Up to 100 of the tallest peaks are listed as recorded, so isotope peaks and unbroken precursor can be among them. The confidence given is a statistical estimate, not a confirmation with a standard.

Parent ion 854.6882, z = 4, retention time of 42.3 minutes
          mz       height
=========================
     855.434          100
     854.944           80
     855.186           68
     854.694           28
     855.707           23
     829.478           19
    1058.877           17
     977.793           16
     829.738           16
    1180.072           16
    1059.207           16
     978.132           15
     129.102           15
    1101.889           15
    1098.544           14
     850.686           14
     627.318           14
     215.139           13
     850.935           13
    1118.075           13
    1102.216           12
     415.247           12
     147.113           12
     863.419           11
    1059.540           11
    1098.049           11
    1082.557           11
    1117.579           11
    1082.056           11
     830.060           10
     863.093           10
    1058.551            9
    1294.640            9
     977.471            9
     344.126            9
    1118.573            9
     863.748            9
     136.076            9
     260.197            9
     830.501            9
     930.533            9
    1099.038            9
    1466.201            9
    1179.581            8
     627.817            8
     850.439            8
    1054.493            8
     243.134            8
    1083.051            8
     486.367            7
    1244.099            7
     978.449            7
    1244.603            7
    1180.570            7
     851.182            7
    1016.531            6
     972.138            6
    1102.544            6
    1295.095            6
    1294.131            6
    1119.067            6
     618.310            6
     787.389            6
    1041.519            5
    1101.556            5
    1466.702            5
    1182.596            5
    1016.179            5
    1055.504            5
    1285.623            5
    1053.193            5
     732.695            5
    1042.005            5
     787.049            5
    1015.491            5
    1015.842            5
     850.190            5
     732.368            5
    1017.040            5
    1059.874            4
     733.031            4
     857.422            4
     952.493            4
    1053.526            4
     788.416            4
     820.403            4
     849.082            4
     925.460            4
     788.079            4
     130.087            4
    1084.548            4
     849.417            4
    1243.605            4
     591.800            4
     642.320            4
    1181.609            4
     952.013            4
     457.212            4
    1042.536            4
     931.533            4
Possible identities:
- LEENRPWEKAMEERPWLYQTPMDILIK - confident
Modifications: none; Formula: C155H239N39O44S2; Monoisotopic mass: 3414.7105 Da; Precursor error: +3.9 ppm; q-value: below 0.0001; Source protein: Phosphoribosylformylglycinamidine synthase (purL, F0RIM6); Species: Cellulophaga lytica; Precursor neutral mass: 3414.724 Da
Ion assignments:
- y1-H2O, 129.102
- y1-NH3, 130.087
- imm(Y), 136.076
- y1, 147.113
- a2, 215.139
- b2, 243.134
- y2, 260.197
- int. PMD, 344.126
- y7++, 415.247
- int. PMDI, 457.212
- y4, 486.367
- b9++, 591.800
- b10-H2O++, 618.310
- b10++, 627.318
- b10++ 13C, 627.817
- b5, 642.320
- b17+++, 732.368
- y19+++, 788.079
- y19+++ 13C, 788.416
- y7, 829.478
- precursor-H2O++++, 850.190
- precursor-NH3++++, 850.439
- precursor-NH3++++ 13C, 850.686
- precursor-NH3++++ 13C2, 850.935
- precursor-NH3++++ 13C3, 851.182
- b20+++, 863.093
- b7, 925.460
- y8, 930.533
- y8 13C, 931.533
- y15++, 952.013
- b23+++, 977.471
- y16++, 1016.531
- y16++ 13C, 1017.040
- b16++, 1041.519
- b8, 1054.493
- b8 13C, 1055.504
- y25+++, 1058.551
- y25+++ 13C, 1058.877
- y25+++ 13C2, 1059.207
- y25+++ 13C3, 1059.540
- y17++, 1082.056
- y17++ 13C, 1082.557
- y17++ 13C2, 1083.051
- b17++, 1098.049
- b17++ 13C, 1098.544
- b17++ 13C2, 1099.038
- y26+++, 1101.556
- y26+++ 13C, 1101.889
- y26+++ 13C2, 1102.216
- y26+++ 13C3, 1102.544
- y18++, 1117.579
- y18++ 13C, 1118.075
- y18++ 13C2, 1118.573
- y18++ 13C3, 1119.067
- b18++, 1179.581
- b18++ 13C, 1180.072
- b18++ 13C2, 1180.570
- y19++, 1181.609
- b9, 1182.596
- b19++, 1243.605
- b19++ 13C, 1244.099
- b19++ 13C2, 1244.603
- b20++, 1294.131
- b20++ 13C, 1294.640

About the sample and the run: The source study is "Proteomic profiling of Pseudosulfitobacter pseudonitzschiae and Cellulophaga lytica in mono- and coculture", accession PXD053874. Species in the dataset: Cellulophaga lytica and Pseudosulfitobacter pseudonitzschiae. Conditions of this sample: material: cells from agar colonies; medium: RMAR agar (1.2% agar). Proteolytic enzyme: trypsin. Recorded with HCD fragmentation (instrument: Orbitrap Exploris 480).